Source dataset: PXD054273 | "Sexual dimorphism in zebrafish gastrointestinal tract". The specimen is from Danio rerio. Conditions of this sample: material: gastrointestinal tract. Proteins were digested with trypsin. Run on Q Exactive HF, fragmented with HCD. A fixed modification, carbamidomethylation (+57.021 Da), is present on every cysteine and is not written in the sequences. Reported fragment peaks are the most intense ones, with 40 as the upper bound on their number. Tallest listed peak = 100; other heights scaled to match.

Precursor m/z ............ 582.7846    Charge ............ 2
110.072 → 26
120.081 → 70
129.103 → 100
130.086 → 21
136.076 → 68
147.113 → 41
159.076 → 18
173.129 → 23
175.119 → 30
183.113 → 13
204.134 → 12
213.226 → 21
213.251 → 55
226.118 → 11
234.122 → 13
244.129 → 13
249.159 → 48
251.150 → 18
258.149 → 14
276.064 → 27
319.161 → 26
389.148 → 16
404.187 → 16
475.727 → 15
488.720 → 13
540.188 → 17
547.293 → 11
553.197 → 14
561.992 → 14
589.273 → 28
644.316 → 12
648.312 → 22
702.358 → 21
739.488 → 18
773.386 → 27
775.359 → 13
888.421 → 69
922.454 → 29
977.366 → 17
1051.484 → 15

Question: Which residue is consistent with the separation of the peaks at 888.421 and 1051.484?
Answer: With a residue mass of 163.063, tyrosine (Y) matches the gap of 163.063.

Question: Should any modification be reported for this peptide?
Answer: No, there is none to report.

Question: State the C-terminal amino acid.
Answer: R, arginine.

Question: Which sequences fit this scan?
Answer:
1) LYDALNAGGDR (confidence 0.99)

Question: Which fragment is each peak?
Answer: 888.421 is y9, 136.076 is Imm-Y, 249.159 is a2, 175.119 is y1, 589.273 is y6, 773.386 is y8, 702.358 is y7, 404.187 is y4, 1051.484 is y10